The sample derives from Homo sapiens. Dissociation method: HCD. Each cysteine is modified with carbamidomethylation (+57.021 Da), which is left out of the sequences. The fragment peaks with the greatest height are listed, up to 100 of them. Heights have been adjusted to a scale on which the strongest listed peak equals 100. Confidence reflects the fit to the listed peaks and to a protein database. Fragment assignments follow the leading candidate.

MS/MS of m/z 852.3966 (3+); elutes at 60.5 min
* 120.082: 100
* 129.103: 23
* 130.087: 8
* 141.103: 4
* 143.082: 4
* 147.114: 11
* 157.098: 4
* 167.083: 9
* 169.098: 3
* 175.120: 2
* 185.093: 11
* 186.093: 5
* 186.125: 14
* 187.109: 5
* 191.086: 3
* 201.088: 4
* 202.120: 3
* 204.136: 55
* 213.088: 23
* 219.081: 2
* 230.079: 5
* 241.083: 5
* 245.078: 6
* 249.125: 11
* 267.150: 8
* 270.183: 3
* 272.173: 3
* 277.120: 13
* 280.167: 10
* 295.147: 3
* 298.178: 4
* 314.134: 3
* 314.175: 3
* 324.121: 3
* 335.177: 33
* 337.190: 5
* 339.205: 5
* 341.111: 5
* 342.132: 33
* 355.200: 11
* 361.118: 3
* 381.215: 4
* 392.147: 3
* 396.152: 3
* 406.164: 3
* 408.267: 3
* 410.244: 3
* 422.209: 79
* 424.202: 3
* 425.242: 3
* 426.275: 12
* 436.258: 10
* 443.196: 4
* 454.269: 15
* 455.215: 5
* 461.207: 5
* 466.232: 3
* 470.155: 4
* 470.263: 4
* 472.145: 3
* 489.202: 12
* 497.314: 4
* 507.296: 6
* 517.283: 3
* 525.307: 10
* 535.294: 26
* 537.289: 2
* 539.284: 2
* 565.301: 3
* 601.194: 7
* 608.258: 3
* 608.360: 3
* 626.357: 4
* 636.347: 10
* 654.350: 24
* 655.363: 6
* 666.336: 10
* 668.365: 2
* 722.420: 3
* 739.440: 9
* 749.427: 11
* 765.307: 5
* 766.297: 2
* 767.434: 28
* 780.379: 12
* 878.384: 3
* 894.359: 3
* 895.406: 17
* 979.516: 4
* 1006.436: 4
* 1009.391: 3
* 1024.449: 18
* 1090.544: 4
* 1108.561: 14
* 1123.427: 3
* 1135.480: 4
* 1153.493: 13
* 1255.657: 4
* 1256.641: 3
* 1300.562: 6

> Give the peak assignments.
y1 = 147.11; y2 = 204.14; y3 = 335.18; y4 = 422.21; y5 = 535.29; y6 = 666.34; y7 = 780.38; y8 = 895.41; y9 = 1024.45; y10 = 1153.49; y11 = 1300.56; b2 = 185.09; b3 = 298.18; b4 = 355.20; b5 = 454.27; b6 = 525.31; b7 = 654.35; b8 = 767.43; b10 = 979.52; b11 = 1108.56; y1-H2O = 129.10; y1-NH3 = 130.09; y2-H2O = 186.13; y2-NH3 = 187.11; y5-H2O = 517.28; y8-NH3 = 878.38; y9-H2O = 1006.44; y10-H2O = 1135.48; b2-H2O = 167.08; b3-H2O = 280.17; b4-H2O = 337.19; b5-H2O = 436.26; b6-H2O = 507.30; b8-H2O = 749.43; b11-H2O = 1090.54; a2 = 157.10; a3 = 270.18; a5 = 426.28; a6 = 497.31; a7 = 626.36; a8 = 739.44; int SM-CO = 191.09; int AE = 201.09; int PD = 213.09; int SM = 219.08; int DN = 230.08; int DE = 245.08; int EF-CO = 249.13; int FF-CO = 267.15; int EF = 277.12; int FF = 295.15; int AEL = 314.18; int PDE-H2O = 324.12; int PDE = 342.13; int DNM = 361.12; int DEF = 392.15; int FEE = 406.16; int ELPD = 455.22; int PDEF = 489.20; imm F = 120.08

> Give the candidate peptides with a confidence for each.
PSLGVAELPDEFFEEDNMLSMGK (prob. 99%)

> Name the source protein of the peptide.
ATPase GET3 (GET3, O43681), residues 107 to 129.